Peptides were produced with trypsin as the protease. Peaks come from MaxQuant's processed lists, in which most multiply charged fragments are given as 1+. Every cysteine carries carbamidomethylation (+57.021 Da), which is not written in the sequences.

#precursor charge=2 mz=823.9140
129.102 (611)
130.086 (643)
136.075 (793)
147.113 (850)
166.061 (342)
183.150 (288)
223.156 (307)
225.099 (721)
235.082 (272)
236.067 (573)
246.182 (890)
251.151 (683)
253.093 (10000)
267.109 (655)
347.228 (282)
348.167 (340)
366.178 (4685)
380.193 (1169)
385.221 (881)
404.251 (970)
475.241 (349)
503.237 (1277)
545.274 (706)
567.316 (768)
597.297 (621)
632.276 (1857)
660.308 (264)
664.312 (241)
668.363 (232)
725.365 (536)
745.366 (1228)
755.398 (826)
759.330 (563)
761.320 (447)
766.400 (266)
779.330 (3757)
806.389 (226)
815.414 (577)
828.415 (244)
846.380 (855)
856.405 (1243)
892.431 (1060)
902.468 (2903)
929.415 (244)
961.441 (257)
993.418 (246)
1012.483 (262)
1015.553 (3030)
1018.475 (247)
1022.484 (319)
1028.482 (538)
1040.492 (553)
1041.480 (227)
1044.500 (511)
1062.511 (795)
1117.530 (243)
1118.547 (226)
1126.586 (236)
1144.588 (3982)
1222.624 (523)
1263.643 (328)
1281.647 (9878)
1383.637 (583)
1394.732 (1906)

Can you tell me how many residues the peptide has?
Residues: 14.

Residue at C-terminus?
Lysine, written K.

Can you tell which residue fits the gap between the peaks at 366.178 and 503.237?
For a gap of 137.059, the match is histidine (H), with residue mass 137.059.

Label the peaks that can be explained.
y1 = 147.11, y2 = 246.18, y3 = 347.23, y4 = 404.25, y5 = 567.32, y6 = 668.36, y7 = 755.40, y8 = 902.47, y9 = 1015.55, y10 = 1144.59, y11 = 1281.65, y12 = 1394.73, y13++ = 766.40, b2 = 253.09, b3 = 366.18, b4 = 503.24, b5 = 632.28, b6 = 745.37, b7 = 892.43, y1-H2O = 129.10, y1-NH3 = 130.09, y10-H2O = 1126.59, y11-H2O = 1263.64, b2-H2O = 235.08, b3-H2O = 348.17, b9-H2O = 1062.51, b12-H2O = 1383.64, a2 = 225.10, a4 = 475.24, int HI-CO = 223.16, int HI = 251.15, int HE = 267.11, int IHE = 380.19, Imm-Y = 136.08

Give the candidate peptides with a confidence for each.
DHIHEIFSTYGTVK (very high)

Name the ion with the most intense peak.
The peak at m/z 253.093 is the ion b2, which here means the first 2 residues (DH), charge 1+.

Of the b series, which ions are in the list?
b2, b3, b4, b5, b6 and b7.